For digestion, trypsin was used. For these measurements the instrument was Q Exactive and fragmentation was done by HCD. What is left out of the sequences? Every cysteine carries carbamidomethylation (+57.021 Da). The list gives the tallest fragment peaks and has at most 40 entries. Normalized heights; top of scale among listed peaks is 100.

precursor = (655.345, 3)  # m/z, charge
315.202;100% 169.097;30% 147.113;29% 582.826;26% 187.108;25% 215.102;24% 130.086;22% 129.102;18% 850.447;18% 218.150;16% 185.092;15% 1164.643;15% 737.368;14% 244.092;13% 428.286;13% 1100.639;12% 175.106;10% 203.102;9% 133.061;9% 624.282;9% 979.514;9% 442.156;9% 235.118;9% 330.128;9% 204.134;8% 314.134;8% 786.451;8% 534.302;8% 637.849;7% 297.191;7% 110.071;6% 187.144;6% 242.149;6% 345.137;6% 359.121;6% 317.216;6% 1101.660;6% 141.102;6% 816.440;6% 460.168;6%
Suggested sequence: VDDQTLQPHEM[Oxidation]LIIPAK
Confidence in the match: 99%
Also possible: none in contention
Mods: oxidation on M11
Molecular formula: C86H142N22O28S
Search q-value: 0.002
Precursor neutral mass: 1963.013 Da
Residues whose order the peaks leave open: V1-D2, Q4-Q7, H9-I13
Peak assignments:
147.11  y1
218.15  y2
315.20  y3
428.29  y4
534.30  y9^2
1164.64  y10
582.83  y10^2
215.10  b2
330.13  b3
129.10  y1-H2O
130.09  y1-NH3
297.19  y3-H2O
1100.64  y10-CH4SO
637.85  y11-H2O^2
187.11  a2
141.10  int PA-CO
169.10  int PA
235.12  int PH
242.15  int LQ
244.09  int DQ
345.14  int DQT
359.12  int DDQ
460.17  int DDQT
624.28  int PHEM[Oxidation]L
737.37  int PHEM[Oxidation]LI
110.07  immonium H